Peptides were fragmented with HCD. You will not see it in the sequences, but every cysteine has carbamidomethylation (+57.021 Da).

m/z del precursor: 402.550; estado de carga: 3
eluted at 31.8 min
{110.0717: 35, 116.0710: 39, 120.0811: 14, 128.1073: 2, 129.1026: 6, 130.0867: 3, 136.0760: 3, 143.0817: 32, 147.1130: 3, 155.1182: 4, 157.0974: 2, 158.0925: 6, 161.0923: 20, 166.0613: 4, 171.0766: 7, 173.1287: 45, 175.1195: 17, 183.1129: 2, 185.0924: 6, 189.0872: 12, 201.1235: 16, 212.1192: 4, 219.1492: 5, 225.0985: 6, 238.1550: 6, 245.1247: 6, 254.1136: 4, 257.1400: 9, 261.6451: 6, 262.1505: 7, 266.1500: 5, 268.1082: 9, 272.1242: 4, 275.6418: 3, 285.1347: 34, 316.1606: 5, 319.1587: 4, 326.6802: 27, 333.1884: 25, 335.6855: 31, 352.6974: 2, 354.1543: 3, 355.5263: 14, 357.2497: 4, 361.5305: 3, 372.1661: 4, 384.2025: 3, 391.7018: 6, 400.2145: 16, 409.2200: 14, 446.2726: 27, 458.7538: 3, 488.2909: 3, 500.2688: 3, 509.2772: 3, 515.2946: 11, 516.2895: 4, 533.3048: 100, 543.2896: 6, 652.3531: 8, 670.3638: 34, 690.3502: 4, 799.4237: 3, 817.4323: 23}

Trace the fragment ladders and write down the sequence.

Precursor at m/z 402.550 and 3+, hence neutral mass 1204.628 Da.

We read the y series from the C-terminus, starting from water plus a proton (19.018):
y1 175.1195: +156.1017 = R
y2 262.1505: +87.0310 = S
y3 333.1884: +71.0379 = A
y4 446.2726: +113.0842 = L/I
y5 533.3048: +87.0322 = S
y6 670.3638: +137.0590 = H
y7 817.4323: +147.0685 = F
Gap from the last y ion to MH+: 388.20 = a gap, not read here

Combined: [388.20]FHSLASR. These steps give only the mass of each gap. I and L are not distinguished.

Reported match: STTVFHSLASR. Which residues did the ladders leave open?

388.20 Da is STTV, whose residues add up to 388.196.
The whole peptide comes to 1204.620 Da, against 1204.628 measured.

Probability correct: 0.90
Fragment matches: H immonium (110.0717); F immonium (120.0811); y1-NH3 (158.0925); a2 (161.0923); b2-H2O (171.0766); internal-TV-CO (173.1287); y1 (175.1195); internal-TV-H2O (183.1129); b2 (189.0872); internal-TV (201.1235); internal-HS (225.0985); y2-NH3 (245.1247); internal-FH-CO (257.1400); y2 (262.1505); b3-H2O (272.1242); internal-FH (285.1347); y3-NH3 (316.1606); y6-H2O++ (326.6802); y3 (333.1884); y6++ (335.6855); internal-FHS-H2O (354.1543); internal-FHS (372.1661); internal-VFH (384.2025); y7-H2O++ (400.2145); y7++ (409.2200); y4 (446.2726); y8++ (458.7538); y9-H2O++ (500.2688); y9++ (509.2772); y5-H2O (515.2946); y5 (533.3048); y6-H2O (652.3531); y6 (670.3638); y7-H2O (799.4237); y7 (817.4323)